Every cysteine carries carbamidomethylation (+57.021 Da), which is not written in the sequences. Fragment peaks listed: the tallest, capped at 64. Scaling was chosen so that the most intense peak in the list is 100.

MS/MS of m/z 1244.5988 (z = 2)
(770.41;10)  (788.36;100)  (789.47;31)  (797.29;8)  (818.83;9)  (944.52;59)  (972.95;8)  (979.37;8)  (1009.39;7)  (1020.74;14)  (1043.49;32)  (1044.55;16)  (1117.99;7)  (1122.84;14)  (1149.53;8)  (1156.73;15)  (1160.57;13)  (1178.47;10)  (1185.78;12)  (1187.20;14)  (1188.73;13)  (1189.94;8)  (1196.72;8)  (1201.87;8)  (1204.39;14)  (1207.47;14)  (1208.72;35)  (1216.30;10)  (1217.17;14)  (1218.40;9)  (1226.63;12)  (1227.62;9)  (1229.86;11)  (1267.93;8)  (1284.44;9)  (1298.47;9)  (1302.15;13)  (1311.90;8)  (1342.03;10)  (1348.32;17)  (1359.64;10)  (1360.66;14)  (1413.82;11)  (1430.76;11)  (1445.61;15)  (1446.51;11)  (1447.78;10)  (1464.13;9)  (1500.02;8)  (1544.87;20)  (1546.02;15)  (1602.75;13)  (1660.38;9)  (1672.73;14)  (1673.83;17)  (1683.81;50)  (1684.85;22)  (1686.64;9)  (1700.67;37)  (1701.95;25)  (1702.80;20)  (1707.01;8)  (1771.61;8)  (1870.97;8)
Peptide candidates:
* LMNENDVTSAEQIVGVPASAEGEK (fairly confident)
Mods: none
Calculated mass: 2487.1799 Da
Precursor error: +1.3 ppm
Share of listed intensity explained: 50%
Backbone bonds with an ion: 8 of 23
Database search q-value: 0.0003
Measured neutral mass: 2487.183 Da
Labelled peaks: 770.41 is y8-H2O, 788.36 is y8, 789.47 is y8 M+1, 944.52 is y10, 1043.49 is y11, 1044.55 is y11 M+1, 1156.73 is y12, 1204.39 is b11, 1284.44 is y13, 1413.82 is y14, 1445.61 is b13, 1446.51 is b13 M+1, 1544.87 is b14, 1546.02 is b14 M+1, 1672.73 is y17, 1673.83 is y17 M+1, 1683.81 is b16-NH3, 1684.85 is b16-NH3 M+1, 1700.67 is b16, 1771.61 is y18

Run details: The sample under study is from Ceratopteris richardii. The sample: run type: fraction series; material: frond extract; extract: native extract, size exclusion chromatography. Digested with trypsin. The spectra were recorded on Orbitrap Fusion. Expect fragment mass errors of up to 0.5 m/z.